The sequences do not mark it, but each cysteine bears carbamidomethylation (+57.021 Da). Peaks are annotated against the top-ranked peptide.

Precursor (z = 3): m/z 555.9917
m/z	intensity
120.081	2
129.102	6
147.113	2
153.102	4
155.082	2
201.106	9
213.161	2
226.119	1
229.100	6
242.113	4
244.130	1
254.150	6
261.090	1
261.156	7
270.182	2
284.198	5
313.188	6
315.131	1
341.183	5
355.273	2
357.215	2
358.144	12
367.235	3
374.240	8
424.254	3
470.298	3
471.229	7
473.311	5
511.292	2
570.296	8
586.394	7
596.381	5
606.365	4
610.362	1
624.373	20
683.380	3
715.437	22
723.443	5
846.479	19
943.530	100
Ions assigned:
- y1 +K, 147.113
- y2 +N, 261.156
- y3 +L, 374.240
- y4 +V, 473.311
- y5 +I, 586.394
- y6 +E, 715.437
- y7 +M, 846.479
- y8 +P, 943.530
- b3 +IGI, 284.198
- b5 +VS, 470.298
- b7 +PG, 624.373
- b8 +V, 723.443
- y1-H2O, 129.102
- y2-NH3, 244.130
- y3-NH3, 357.215
- y13-NH3 2+, 683.380
- b2-H2O, 153.102
- b7-H2O, 606.365
- a7, 596.381
- int PG, 155.082
- int PM-CO, 201.106
- int IV, 213.161
- int PM, 229.100
- int SPG, 242.113
- int PGV, 254.150
- int ME, 261.090
- int GIV, 270.182
- int VSPG, 341.183
- int PME, 358.144
- int PMEI, 471.229
- int PMEIV, 570.296
Best match: IGIVSPGVPMEIVLNK, confident, 99%
Modifications: none
Formula: C76H132N18O21S
Matched intensity: 93%
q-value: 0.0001
Observed mass: 1664.953 Da

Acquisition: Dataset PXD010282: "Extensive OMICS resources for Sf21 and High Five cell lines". Species in the dataset: Spodoptera frugiperda and Trichoplusia ni. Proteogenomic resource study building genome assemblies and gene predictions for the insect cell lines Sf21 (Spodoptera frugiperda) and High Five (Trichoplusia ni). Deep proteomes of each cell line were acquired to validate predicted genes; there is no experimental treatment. Sample conditions: strain: High Five; material: cells; extract: tryptic peptides, high pH reversed-phase prefractionated; method: MaxQuant Andromeda peak list, HCD FTMS. The peptides come from proteins digested with trypsin. Note that fragments of known charge are reported as if singly charged.